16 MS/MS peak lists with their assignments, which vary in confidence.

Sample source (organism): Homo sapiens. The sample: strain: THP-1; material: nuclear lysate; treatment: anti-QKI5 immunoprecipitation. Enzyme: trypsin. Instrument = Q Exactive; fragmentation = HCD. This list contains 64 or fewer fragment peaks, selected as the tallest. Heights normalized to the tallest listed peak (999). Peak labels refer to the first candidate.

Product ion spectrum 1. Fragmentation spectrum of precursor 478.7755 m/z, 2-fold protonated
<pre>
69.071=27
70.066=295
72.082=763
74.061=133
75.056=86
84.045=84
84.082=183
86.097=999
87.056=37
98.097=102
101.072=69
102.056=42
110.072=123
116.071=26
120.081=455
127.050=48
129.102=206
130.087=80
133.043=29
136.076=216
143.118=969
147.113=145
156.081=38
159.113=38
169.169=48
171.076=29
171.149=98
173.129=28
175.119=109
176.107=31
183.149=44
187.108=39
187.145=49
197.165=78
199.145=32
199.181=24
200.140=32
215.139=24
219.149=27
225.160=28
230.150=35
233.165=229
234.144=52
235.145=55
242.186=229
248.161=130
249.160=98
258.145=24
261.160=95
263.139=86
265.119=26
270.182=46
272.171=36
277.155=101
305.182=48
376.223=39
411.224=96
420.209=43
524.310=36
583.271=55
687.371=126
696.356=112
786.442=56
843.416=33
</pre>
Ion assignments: 147.113: y1, 248.161: y2, 411.224: y3, 524.310: y4, 687.371: y5, 786.442: y6, 270.182: b2, 129.102: y1-H2O, 130.087: y1-NH3, 230.150: y2-H2O, 143.118: a1, 242.186: a2, 235.145: VY-CO internal, 249.160: YL-CO internal, 263.139: VY internal, 265.119: YT internal, 277.155: YL internal, 376.223: VYL internal, 72.082: immonium V, 74.061: immonium T, 84.082: immonium K-NH3, 86.097: immonium L/I, 136.076: immonium Y
Matches:
- [Carbamidomethyl]-IVYLYTK: moderate, 75%
- anything else: very weak, 25%

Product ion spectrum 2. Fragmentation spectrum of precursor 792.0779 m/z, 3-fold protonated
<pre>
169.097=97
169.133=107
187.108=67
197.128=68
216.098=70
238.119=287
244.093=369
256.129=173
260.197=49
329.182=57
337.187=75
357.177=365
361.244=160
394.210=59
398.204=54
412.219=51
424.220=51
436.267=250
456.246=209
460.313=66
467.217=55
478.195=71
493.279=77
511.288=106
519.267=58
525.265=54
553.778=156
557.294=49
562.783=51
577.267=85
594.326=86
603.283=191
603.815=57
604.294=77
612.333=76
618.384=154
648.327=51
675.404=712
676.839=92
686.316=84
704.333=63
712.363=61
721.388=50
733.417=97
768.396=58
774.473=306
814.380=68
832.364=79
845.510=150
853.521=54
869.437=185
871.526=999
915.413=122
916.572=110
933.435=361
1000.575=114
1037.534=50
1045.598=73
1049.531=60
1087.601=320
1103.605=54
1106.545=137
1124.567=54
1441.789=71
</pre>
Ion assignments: 260.197: y2, 361.244: y3, 460.313: y4, 618.384: y6, 675.404: y7, 774.473: y8, 871.526: y9, 436.267: y9²⁺, 1000.575: y10, 1087.601: y11, 1441.789: y15, 244.093: b2, 357.177: b3, 456.246: b4, 603.283: b5, 704.333: b6, 933.435: b8, 853.521: y9-H2O, 686.316: b6-H2O, 814.380: b7-H2O, 869.437: b8-CH4SO, 1037.534: b10-CH4SO, 1124.567: b11-CH4SO, 216.098: a2, 329.182: a3, 169.097: PA internal, 169.133: PV-CO internal, 187.108: SV internal, 197.128: PV internal, 238.119: PAS-H2O internal, 256.129: PAS internal, 398.204: QTPA internal, 412.219: PVGGT internal, 478.195: M[Oxidation]TQT internal, 511.288: PVGGTV internal
Matches:
- [Carbamidomethyl]-ADIVM[Oxidation]TQTPASVSEPVGGTVTIK: moderate, 70%
- anything else: very weak, 30%

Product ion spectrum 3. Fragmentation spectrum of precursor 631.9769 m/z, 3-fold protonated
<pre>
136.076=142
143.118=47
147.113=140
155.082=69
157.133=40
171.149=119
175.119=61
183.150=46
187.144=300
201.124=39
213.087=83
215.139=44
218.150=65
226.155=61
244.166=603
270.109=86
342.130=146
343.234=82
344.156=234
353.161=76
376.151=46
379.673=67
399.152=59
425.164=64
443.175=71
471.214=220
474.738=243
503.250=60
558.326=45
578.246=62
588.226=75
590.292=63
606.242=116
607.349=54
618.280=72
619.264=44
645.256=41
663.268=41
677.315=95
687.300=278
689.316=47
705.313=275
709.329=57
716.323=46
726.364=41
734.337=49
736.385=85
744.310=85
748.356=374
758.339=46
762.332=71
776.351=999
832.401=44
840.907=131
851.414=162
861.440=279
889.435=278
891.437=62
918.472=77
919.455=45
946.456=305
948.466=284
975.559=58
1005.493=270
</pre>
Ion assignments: none made
Matches: unidentified

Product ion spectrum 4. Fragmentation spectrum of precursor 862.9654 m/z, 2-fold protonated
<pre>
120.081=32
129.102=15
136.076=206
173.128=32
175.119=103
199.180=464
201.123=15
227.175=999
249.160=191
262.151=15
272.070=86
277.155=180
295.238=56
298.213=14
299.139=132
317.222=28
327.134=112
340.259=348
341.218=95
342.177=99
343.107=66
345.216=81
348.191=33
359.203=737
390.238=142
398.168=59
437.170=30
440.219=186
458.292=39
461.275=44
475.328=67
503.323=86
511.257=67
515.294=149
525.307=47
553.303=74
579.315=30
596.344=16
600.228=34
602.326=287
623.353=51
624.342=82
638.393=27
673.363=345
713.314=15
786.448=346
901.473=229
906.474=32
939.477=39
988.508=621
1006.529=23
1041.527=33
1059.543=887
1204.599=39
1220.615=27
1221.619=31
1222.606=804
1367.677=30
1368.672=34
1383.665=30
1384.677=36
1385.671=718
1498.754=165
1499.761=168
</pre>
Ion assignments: 175.119: y1, 262.151: y2, 359.203: y3, 515.294: y5, 1222.606: y12, 1385.671: y13, 1498.754: y14, 227.175: b2, 340.259: b3, 503.323: b4, 342.177: y3-NH3, 1204.599: y12-H2O, 199.180: a2, 475.328: a4, 173.128: SI-CO internal, 201.123: SI internal, 249.160: IY-CO internal, 277.155: IY internal, 390.238: LIY internal, 136.076: immonium Y, 1499.761: y14 iso1
Matches:
- LLIYGASILEDGVPSR with a sodium ion in place of a proton (+21.982 Da) (unlocalised): weak, 40%
- anything else: weak, 60%

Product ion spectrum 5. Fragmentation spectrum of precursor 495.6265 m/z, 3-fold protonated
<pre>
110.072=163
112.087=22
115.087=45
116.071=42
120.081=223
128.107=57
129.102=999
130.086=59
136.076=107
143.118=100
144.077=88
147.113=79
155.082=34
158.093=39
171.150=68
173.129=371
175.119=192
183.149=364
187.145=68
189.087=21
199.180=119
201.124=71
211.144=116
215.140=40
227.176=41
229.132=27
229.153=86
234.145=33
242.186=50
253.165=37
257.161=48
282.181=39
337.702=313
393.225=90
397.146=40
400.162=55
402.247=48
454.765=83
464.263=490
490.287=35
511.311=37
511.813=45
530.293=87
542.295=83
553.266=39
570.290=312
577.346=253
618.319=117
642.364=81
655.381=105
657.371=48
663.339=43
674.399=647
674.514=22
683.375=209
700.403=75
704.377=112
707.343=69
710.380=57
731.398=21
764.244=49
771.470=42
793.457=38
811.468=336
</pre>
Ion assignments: 175.119: y1, 393.225: y3, 464.263: y4, 577.346: y5, 674.399: y6, 337.702: y6²⁺, 570.290: b4, 683.375: b5, 811.468: b6, 454.765: b7²⁺, 511.311: b8²⁺, 158.093: y1-NH3, 229.132: y2-NH3, 657.371: y6-NH3, 553.266: b4-NH3, 793.457: b6-H2O, 128.107: a1, 542.295: a4, 655.381: a5, 183.149: PI-CO internal, 211.144: PI internal, 242.186: LK internal, 282.181: PIA internal, 112.087: immonium R-NH3, 120.081: immonium F, 511.813: b8²⁺ iso1
Matches:
- [Acetyl]-LREELKPIAFAR: weak, 60%
- anything else: weak, 40%

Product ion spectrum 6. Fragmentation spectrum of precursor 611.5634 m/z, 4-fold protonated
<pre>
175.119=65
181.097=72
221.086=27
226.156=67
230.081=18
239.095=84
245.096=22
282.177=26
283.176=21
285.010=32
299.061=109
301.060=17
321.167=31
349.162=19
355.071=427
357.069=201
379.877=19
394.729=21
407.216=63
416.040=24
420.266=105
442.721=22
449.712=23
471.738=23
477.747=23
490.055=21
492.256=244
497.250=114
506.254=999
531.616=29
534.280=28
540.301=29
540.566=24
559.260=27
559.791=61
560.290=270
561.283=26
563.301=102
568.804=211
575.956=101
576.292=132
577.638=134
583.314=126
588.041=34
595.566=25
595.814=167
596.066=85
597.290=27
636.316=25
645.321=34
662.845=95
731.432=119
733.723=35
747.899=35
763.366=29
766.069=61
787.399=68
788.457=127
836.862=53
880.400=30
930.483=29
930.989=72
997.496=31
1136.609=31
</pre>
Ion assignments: 175.119: y1, 563.301: y4, 788.457: y6, 394.729: y6²⁺, 1136.609: y10, 568.804: y10²⁺, 662.845: y12²⁺, 747.899: y14²⁺, 930.483: y19²⁺, 733.723: y23³⁺, 766.069: y24³⁺, 245.096: b2, 560.290: b13²⁺, 181.097: b2-CH4SO, 645.321: b15-H2O²⁺, 595.566: p-CH4SO⁴⁺, 283.176: GPK internal, 349.162: PGGH internal
Matches:
- M[Oxidation]PGGPKPGGGPGLSTPGGHPKPPH[Carbamidomethyl]R: very weak, 30%
- MP[Oxidation]GGPKPGGGPGLSTPGGHPKPPH[Carbamidomethyl]R: very weak, 10%
- anything else: weak, 60%
The peaks do not settle the modification site.

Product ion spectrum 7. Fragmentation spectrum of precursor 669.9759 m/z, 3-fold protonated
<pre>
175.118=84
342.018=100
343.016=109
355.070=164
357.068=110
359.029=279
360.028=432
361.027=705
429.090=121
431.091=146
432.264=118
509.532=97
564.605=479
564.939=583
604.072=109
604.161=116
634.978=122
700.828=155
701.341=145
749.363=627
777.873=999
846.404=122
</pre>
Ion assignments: 175.118: y1, 432.264: y3, 700.828: y12²⁺, 749.363: y13²⁺, 777.873: y14²⁺, 846.404: y15²⁺, 564.605: y15³⁺, 564.939: y15³⁺ iso1
Matches:
- EWHGPPSQGPSYHDTRR with an M+1 precursor: strong, 90%

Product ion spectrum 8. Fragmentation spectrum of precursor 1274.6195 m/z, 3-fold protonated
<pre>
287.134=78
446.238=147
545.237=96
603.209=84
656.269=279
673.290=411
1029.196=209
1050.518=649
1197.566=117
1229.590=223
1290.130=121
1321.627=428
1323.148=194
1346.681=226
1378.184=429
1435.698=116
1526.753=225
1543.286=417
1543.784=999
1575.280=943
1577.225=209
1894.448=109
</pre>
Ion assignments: 446.238: y4, 1321.627: y27²⁺, 1526.753: y31²⁺, 1575.280: y32²⁺, 287.134: b3, 545.237: b6, 673.290: b7, 1543.286: y32-CH4SO²⁺, 656.269: b7-NH3, 1543.784: y32-CH4SO²⁺ iso1
Matches:
- SQASGNQPPSILGQGGSAQNM[Oxidation]GPRPGAPSQGLFGQPSSR: very weak, 30%
- SQASGNQPPSILGQGGSAQNMGPRP[Oxidation]GAPSQGLFGQPSSR: very weak, 5%
- anything else: moderate, 65%
The peaks do not settle the modification site.

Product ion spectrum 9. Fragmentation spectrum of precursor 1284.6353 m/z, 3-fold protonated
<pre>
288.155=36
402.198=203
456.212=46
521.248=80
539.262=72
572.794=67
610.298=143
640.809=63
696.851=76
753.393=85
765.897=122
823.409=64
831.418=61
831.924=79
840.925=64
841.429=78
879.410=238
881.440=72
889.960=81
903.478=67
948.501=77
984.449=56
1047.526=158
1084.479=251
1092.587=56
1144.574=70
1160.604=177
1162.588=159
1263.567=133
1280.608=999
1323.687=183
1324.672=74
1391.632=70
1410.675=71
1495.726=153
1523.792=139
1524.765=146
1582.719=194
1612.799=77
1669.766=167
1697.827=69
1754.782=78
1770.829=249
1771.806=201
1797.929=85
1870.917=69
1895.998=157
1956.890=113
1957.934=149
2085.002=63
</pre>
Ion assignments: 402.198: y4, 539.262: y5, 610.298: y6, 823.409: y8, 1084.479: y10, 1280.608: y12, 640.809: y12²⁺, 1582.719: y15, 1669.766: y16, 1770.829: y17, 1956.890: y19, 903.478: b8, 1047.526: b10, 1160.604: b11, 1323.687: b12, 1410.675: b13, 1523.792: b14, 1697.827: b16, 1895.998: b18, 948.501: b18²⁺, 521.248: y5-H2O, 1263.567: y12-NH3, 1391.632: y13-NH3, 696.851: b13-H2O²⁺, 753.393: b14-H2O²⁺, 840.925: b16-NH3²⁺, 889.960: b17-H2O²⁺, 1612.799: b31-H2O²⁺, 288.155: SLS internal, 841.429: b16-NH3²⁺ iso1
Matches:
- TFPSVRQSSGLYSLSSVVSVTSSSQPVTC[Carbamidomethyl]NVAHPATN: strong, 90%

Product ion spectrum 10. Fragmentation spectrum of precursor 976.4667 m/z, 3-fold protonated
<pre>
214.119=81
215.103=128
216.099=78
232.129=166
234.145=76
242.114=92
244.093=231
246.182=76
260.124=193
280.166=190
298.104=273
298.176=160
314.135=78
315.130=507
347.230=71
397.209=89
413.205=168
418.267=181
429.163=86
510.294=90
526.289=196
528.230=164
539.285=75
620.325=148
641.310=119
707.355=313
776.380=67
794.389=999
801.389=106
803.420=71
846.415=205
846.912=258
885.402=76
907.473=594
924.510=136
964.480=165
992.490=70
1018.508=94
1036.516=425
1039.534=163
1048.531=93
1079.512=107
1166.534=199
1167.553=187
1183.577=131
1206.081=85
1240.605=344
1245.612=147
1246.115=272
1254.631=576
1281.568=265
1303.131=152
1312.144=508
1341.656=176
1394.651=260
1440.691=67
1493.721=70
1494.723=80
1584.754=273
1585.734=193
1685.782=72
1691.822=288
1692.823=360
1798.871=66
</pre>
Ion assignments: 234.145: y2, 347.230: y3, 620.325: y6, 707.355: y7, 794.389: y8, 1312.144: y25²⁺, 215.103: b2, 992.490: b19²⁺, 776.380: y8-H2O, 1036.516: y20-H2O²⁺, 1303.131: y25-H2O²⁺
Matches:
- DVSYQGGKSIKLSSETESSFSSSADISK with an M+3 precursor: moderate, 80%
- DVSYQ[Deamidated]GGKSIKLSSETESSFSSSADISK with an M+2 precursor: very weak, 5%
Either deamidation, or the instrument picked a heavier isotope.

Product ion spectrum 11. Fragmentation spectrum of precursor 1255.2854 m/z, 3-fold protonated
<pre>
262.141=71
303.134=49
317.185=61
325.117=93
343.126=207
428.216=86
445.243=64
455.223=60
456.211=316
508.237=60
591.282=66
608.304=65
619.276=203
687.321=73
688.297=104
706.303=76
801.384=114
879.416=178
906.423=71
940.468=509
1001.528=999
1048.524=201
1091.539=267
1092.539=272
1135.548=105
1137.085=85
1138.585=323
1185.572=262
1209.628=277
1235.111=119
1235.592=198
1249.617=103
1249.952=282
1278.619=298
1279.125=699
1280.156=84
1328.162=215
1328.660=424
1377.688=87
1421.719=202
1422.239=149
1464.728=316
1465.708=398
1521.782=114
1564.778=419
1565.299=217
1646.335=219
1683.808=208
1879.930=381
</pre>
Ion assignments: 262.141: y2, 1001.528: y9, 1138.585: y10, 1209.628: y11, 1683.808: y15, 1879.930: y17, 940.468: y17²⁺, 1091.539: y20²⁺, 1185.572: y22²⁺, 1235.111: y23²⁺, 1278.619: y24²⁺, 1328.162: y25²⁺, 1377.688: y26²⁺, 1464.728: y28²⁺, 1564.778: y30²⁺, 1646.335: y31²⁺, 303.134: b3, 343.126: b4-NH3, 455.223: b5-H2O, 456.211: b5-NH3, 619.276: b6-NH3, 706.303: b7-NH3, 906.423: b9-NH3, 1092.539: b11-NH3, 1249.617: p-NH3³⁺, 1249.952: p-NH3³⁺ iso1, 1279.125: y24²⁺ iso1, 1328.660: y25²⁺ iso1
Matches:
- QSSGLYSLSSVVSVTSSSQPVTC[Carbamidomethyl]NVAHPATNTK[Formyl]VDK: very weak, 20%
- QSSGLYSLSSVVSVTSSSQPVTC[Carbamidomethyl]NVAHPAT[Formyl]NTKVDK: very weak, 10%
- QSSGLYSLSSVVSVTSSSQPVTC[Carbamidomethyl]NVAHPATNT[Formyl]KVDK: very weak, 10%
- anything else: weak, 60%
The peaks do not settle the modification site.

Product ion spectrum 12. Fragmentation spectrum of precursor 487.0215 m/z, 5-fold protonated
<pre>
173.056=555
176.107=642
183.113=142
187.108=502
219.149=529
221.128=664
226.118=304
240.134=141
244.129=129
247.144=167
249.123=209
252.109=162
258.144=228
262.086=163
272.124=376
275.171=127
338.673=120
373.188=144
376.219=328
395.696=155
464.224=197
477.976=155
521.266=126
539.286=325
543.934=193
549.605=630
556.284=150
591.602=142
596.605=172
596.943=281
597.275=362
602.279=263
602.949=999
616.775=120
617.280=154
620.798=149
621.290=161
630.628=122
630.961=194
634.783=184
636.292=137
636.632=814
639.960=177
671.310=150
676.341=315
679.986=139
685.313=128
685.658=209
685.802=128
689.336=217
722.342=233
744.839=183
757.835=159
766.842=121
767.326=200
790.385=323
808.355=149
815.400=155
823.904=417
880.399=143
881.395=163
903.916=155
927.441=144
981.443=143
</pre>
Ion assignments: 275.171: y2, 376.219: y3, 539.286: y4, 676.341: y5, 338.673: y5²⁺, 226.118: y5³⁺, 790.385: y6, 395.696: y6²⁺, 927.441: y7, 464.224: y7²⁺, 556.284: y9²⁺, 689.336: y11²⁺, 173.056: b2, 272.124: b3, 258.144: y2-NH3, 521.266: y4-H2O, 823.904: y13-H2O²⁺, 244.129: a3
Matches:
- GDVFTC[Carbamidomethyl]SVM[Carbamidomethyl]HEALHNHYTQK: weak, 55%
- GDVFTC[Carbamidomethyl]SVMH[Carbamidomethyl]EALHNHYTQK: very weak, 10%
- anything else: very weak, 35%
The peaks do not settle the modification site.

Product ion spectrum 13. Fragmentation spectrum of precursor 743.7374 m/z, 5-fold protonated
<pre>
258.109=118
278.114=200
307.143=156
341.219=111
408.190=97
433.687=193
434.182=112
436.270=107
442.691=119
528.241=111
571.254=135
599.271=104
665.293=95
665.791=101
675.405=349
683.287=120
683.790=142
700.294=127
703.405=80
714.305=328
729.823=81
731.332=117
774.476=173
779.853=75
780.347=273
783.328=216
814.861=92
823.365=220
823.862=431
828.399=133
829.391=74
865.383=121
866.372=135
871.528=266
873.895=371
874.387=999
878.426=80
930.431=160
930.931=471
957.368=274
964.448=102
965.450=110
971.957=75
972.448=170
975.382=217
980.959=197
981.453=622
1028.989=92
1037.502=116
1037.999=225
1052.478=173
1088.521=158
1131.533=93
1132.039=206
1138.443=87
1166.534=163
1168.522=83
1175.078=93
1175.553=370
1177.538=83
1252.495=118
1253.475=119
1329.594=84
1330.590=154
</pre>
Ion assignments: 307.143: y2, 408.190: y3, 571.254: y4, 700.294: y5, 828.399: y6, 965.450: y7, 1052.478: y8, 1166.534: y9, 1329.594: y10, 665.293: y10²⁺, 729.823: y11²⁺, 780.347: y12²⁺, 823.862: y13²⁺, 874.387: y14²⁺, 930.931: y15²⁺, 981.453: y16²⁺, 1037.999: y17²⁺, 1088.521: y18²⁺, 1132.039: y19²⁺, 1175.553: y20²⁺, 528.241: b5, 599.271: b6, 714.305: b7, 975.382: b9, 1138.443: b10, 1252.495: b11, 814.861: y13-H2O²⁺, 865.383: y14-H2O²⁺, 972.448: y16-H2O²⁺, 1028.989: y17-H2O²⁺, 957.368: b9-H2O, 278.114: YN internal, 665.791: y10²⁺ iso1
Matches:
- TPQNSADC[Carbamidomethyl]TYNLSSTLTLTSTQ[Deamidated]YNSHKEYTC[Carbamidomethyl]K: strong, 85%
- TPQNSADC[Carbamidomethyl]TYNLSSTLTLTSTQYN[Deamidated]SHKEYTC[Carbamidomethyl]K: very weak, 10%
The peaks do not settle the modification site.

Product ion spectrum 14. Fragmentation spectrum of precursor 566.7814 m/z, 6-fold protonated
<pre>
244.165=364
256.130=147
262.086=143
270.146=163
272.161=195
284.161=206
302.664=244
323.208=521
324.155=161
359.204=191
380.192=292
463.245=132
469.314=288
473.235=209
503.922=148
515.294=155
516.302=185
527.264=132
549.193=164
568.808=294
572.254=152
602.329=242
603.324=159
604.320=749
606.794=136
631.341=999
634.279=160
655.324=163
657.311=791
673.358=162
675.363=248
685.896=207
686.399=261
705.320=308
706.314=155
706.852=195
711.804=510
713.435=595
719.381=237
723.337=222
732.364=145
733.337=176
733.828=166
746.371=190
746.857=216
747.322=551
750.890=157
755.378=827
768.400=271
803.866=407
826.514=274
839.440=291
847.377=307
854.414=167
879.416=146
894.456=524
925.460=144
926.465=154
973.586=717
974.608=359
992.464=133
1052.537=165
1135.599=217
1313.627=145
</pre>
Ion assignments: 631.341: y6, 768.400: y7, 839.440: y8, 606.794: y11²⁺, 1313.627: y12, 657.311: y12²⁺, 706.852: y13²⁺, 755.378: y14²⁺, 503.922: y14³⁺, 473.235: b5, 723.337: b7, 746.371: y14-H2O²⁺, 746.857: y14-NH3²⁺, 854.414: y16-NH3²⁺, 705.320: b7-H2O, 992.464: b10-H2O, 270.146: PAT internal
Matches:
- QSSGLYSLSSVVSVTSSSQPVTC[Carbamidomethyl]NVAHPATNTK with an M+2 precursor: moderate, 75%
- QSSGLYSLSSVVSVTSSSQ[Deamidated]PVTC[Carbamidomethyl]NVAHPATNTK with an M+1 precursor: very weak, 15%
Either deamidation, or the instrument picked a heavier isotope.

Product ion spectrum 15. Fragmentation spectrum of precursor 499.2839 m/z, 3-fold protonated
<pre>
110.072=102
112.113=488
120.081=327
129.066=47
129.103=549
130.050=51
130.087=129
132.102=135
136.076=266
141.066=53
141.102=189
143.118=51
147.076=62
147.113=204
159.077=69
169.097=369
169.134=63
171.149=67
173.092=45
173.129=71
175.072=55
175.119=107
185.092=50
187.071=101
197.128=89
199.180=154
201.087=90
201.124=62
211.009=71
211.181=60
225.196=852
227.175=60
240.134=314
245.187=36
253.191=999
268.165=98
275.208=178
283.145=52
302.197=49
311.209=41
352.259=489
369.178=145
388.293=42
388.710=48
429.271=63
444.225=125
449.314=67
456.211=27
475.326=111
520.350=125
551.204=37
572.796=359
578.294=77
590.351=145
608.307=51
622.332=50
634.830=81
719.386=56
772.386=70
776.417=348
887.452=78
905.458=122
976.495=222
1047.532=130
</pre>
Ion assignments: 147.113: y1, 275.208: y2, 388.293: y3, 475.326: y4, 590.351: y5, 776.417: y7, 388.710: y7²⁺, 905.458: y8, 976.495: y9, 1047.532: y10, 572.796: y11²⁺, 622.332: y12²⁺, 253.191: b2, 352.259: b3, 449.314: b4, 520.350: b5, 129.103: y1-H2O, 130.087: y1-NH3, 887.452: y8-H2O, 444.225: y8-H2O²⁺, 112.113: a1, 225.196: a2, 141.102: PA-CO internal, 159.077: EG-CO internal, 169.097: PA internal, 169.134: VP-CO internal, 173.092: AE-CO internal, 173.129: SL-CO internal, 187.071: EG internal, 197.128: VP internal, 201.087: AE internal, 201.124: SL internal, 240.134: PAA internal, 268.165: VPA internal, 369.178: PAAE internal
Matches:
- [Delta:H(2)C(2)]-LLVPAAEGEDSLKK: strong, 90%

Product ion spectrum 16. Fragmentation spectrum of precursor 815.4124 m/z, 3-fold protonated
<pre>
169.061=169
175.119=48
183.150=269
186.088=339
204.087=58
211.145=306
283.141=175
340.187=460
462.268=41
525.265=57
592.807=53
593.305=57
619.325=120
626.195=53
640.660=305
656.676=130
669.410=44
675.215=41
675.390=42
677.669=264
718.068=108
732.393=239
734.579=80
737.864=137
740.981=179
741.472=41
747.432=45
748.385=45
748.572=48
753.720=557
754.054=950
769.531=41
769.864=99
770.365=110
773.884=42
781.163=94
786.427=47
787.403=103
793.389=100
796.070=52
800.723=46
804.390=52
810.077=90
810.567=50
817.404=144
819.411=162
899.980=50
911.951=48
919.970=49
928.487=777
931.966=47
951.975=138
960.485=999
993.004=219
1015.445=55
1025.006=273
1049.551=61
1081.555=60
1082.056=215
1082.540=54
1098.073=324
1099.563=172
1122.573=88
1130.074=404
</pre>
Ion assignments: 175.119: y1, 462.268: y4, 769.864: y13²⁺, 819.411: y14²⁺, 911.951: y15²⁺, 960.485: y16²⁺, 1025.006: y17²⁺, 1081.555: y18²⁺, 1130.074: y19²⁺, 753.720: y19³⁺, 186.088: b2, 283.141: b3, 525.265: b5, 737.864: y13-CH4SO²⁺, 787.403: y14-CH4SO²⁺, 928.487: y16-CH4SO²⁺, 951.975: y16-NH3²⁺, 993.004: y17-CH4SO²⁺, 1049.551: y18-CH4SO²⁺, 1098.073: y19-CH4SO²⁺, 169.061: b2-NH3, 340.187: PLE internal, 793.389: PK[Carbamidomethyl]VYTM[Oxidation] internal, 754.054: y19³⁺ iso1, 770.365: y13²⁺ iso1
Matches:
- GQPLEPK[Carbamidomethyl]VYTM[Oxidation]GPPREELSSR: very weak, 35%
- anything else: moderate, 65%